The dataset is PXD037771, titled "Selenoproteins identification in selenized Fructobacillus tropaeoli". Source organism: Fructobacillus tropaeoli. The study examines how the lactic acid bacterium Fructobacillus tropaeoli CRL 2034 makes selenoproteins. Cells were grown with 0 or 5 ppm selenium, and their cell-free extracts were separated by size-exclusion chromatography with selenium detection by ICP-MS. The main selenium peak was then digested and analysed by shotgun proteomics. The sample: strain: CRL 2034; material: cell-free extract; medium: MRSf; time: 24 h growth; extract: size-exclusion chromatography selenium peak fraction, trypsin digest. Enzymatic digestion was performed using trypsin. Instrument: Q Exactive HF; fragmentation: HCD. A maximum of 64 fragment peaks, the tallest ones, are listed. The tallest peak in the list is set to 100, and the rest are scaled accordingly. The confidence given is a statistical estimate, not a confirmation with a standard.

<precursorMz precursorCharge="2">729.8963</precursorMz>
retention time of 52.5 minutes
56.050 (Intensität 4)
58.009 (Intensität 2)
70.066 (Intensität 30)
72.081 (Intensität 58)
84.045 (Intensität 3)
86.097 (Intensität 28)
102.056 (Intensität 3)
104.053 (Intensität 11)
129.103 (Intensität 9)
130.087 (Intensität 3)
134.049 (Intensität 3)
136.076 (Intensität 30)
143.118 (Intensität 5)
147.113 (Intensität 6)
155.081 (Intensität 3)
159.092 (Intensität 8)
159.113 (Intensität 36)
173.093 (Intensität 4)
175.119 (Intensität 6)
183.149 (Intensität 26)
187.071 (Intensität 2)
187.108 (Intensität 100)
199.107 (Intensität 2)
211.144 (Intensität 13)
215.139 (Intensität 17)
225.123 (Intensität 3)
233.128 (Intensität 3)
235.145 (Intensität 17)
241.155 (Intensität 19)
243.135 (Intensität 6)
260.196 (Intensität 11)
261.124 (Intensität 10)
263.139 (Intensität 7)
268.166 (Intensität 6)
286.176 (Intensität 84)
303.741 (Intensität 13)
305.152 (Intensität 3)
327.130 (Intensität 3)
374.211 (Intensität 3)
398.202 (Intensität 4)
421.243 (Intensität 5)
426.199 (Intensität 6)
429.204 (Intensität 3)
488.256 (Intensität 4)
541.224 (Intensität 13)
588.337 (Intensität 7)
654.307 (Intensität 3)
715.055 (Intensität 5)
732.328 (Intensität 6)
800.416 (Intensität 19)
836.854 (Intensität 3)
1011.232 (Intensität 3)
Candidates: {"SVVYPIPDNVDLK": 0.99}
Mods: none
Formula: C67H107N15O21
Error: +1.0 ppm
Bonds covered: 6 of 12
Protein match: Threonine dehydrogenase or Mannitol dehydrogenase (Mdh) (FTRO_0013510, A0A3F3GZ18)
Residues: 128-140
Species: Fructobacillus tropaeoli
Residues whose order the peaks leave open: S1-V2, Y4-I6, P7-D8, N9-D11
Assignments: imm. P 70.066; imm. V 72.081; imm. L/I 86.097; y1-H2O 129.103; y1-NH3 130.087; imm. Y 136.076; y1 147.113; a2 159.113; internal PI-CO 183.149; b2 187.108; internal PI 211.144; internal YP-CO 233.128; internal VY-CO 235.145; y2 260.196; internal YP 261.124; internal VY 263.139; b3-H2O 268.166; b3 286.176; internal PDN 327.130; internal PDNV 426.199; internal PDNVD 541.224; y5 588.337; internal PDNVDL 654.307; y7 800.416